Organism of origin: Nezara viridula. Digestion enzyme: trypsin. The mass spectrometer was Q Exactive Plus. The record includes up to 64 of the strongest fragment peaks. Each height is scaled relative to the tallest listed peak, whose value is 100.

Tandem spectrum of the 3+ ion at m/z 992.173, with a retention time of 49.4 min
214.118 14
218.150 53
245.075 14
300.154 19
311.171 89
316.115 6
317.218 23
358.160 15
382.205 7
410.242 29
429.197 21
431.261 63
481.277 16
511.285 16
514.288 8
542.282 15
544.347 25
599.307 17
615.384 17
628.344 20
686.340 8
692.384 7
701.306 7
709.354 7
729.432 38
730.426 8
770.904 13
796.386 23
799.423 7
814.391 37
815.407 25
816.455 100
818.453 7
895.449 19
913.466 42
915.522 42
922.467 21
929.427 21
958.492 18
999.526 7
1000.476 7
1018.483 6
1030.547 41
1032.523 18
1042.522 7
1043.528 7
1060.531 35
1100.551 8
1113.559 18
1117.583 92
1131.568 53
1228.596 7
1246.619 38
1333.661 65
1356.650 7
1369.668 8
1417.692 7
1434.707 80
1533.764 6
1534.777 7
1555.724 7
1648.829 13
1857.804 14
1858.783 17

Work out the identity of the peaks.
* 218.150 = y2+ +AK
* 317.218 = y3+ +V
* 431.261 = y4+ +N
* 544.347 = y5+ +L
* 615.384 = y6+ +A
* 729.432 = y7+ +N
* 816.455 = y8+ +S
* 915.522 = y9+ +V
* 1030.547 = y10+ +D
* 1117.583 = y11+ +S
* 1246.619 = y12+ +E
* 1333.661 = y13+ +S
* 1434.707 = y14+ +T
* 1533.764 = y15+ +V
* 922.467 = y18++ +PVN
* 300.154 = b3+ +LAD
* 429.197 = b4+ +E
* 542.282 = b5+ +L
* 599.307 = b6+ +G
* 686.340 = b7+ +S
* 814.391 = b9+ +GA
* 913.466 = b10+ +V
* 1060.531 = b11+ +F
* 1131.568 = b12+ +A
* 799.423 = y8-NH3+
* 1100.551 = y11-NH3+
* 1228.596 = y12-H2O+
* 1417.692 = y14-NH3+
* 709.354 = y14-NH3++
* 815.407 = y16-H2O++
* 796.386 = b9-H2O+
* 895.449 = b10-H2O+
* 1042.522 = b11-H2O+
* 1113.559 = b12-H2O+
* 514.288 = a5+
* 214.118 = int. VN
* 245.075 = int. DE
* 311.171 = int. PVN
* 316.115 = int. ADE
* 358.160 = int. DEL
* 410.242 = int. PVNV
* 511.285 = int. PVNVT
* 1043.528 = b11-H2O+ isotope
* 1534.777 = y15+ isotope

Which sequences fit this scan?
1. LADELGSGAVFAPVNVTSESDVSNALNVAK: firm